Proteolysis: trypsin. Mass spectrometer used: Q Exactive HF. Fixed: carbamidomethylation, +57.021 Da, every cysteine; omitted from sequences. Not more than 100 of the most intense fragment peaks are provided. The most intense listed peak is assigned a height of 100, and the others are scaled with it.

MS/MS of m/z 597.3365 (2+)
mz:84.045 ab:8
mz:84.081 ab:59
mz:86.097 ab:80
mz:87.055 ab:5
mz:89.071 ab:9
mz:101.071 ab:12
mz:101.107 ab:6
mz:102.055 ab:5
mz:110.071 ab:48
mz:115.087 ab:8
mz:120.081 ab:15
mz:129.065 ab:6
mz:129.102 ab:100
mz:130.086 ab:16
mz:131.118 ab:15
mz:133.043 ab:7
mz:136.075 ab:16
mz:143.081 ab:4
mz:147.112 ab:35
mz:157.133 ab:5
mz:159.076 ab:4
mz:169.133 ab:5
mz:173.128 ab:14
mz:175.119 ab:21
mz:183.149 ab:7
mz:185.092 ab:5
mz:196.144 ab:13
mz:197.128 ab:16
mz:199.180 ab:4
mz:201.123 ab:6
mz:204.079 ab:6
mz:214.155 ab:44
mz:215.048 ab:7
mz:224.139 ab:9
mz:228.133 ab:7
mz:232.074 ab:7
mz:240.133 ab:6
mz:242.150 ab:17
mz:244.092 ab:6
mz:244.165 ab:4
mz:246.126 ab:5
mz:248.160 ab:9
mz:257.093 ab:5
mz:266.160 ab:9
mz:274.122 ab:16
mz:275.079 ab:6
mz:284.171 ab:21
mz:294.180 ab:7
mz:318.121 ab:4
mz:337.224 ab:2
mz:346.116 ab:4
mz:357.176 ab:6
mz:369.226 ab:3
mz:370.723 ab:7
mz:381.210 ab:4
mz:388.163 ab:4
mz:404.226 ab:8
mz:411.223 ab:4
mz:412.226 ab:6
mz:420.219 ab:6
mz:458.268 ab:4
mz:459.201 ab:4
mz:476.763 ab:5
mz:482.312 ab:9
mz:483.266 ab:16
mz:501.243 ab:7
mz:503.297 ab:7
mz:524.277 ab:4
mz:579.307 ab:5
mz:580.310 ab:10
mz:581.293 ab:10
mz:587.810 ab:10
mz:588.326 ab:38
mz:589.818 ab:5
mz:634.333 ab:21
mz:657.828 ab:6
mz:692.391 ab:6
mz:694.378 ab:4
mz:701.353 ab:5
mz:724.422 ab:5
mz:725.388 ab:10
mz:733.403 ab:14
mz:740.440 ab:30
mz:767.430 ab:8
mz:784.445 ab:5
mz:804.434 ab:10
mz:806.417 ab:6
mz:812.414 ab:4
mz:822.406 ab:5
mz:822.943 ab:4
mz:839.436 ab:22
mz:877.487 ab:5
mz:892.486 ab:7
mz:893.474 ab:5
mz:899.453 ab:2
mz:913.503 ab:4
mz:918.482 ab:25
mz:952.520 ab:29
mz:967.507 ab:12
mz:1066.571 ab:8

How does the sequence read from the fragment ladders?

The 2+ precursor ion, m/z 597.3365, has neutral mass 1192.658 Da.

y ladder, starting at 19.018 for water plus a proton, read from the C-terminus:
y1 147.112: +128.094 = K
y2 284.171: +137.059 = H
y3 412.226: +128.055 = Q
y4 483.266: +71.040 = A
y6 725.388: +242.122 = possibly E + L/I, or K + N (order not shown)
y7 839.436: +114.048 = N
y8 952.520: +113.084 = L/I
Going from the last y ion to the whole peptide (MH+): 241.15 = possibly L/I + Q (order not shown)

From these steps alone: [gap 241.15]LN[gap 242.122]AQHK. Mass does not tell L from I, so L stands for either.

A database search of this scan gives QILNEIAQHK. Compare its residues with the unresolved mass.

QI accounts for the 241.15 gap (calc. 241.143).
EI accounts for the 242.122 gap (calc. 242.127).
Its calculated mass is 1192.656 Da, and the precursor gives 1192.658.

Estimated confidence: high
Fragment matches:
y1+: 147.112
y2+: 284.171
y3+: 412.226
y4+: 483.266
y6+: 725.388
y7+: 839.436
y7++: 420.219
y8+: 952.520
y8++: 476.763
b2+: 242.150
b9++: 524.277
y1-H2O+: 129.102
y1-NH3+: 130.086
y2-H2O+: 266.160
y7-NH3+: 822.406
b2-H2O+: 224.139
b3-H2O+: 337.224
b5-H2O+: 580.310
b5-NH3+: 581.293
b6-NH3+: 694.378
b8-H2O+: 892.486
b8-NH3+: 893.474
a1+: 101.071
a2+: 214.155
prec-H2O++: 588.326
int LNE: 357.176
Imm-E-H2O: 84.045
Imm-K-NH3: 84.081
Imm-L/I: 86.097
Imm-N: 87.055
Imm-K: 101.107
Imm-E: 102.055
Imm-H: 110.071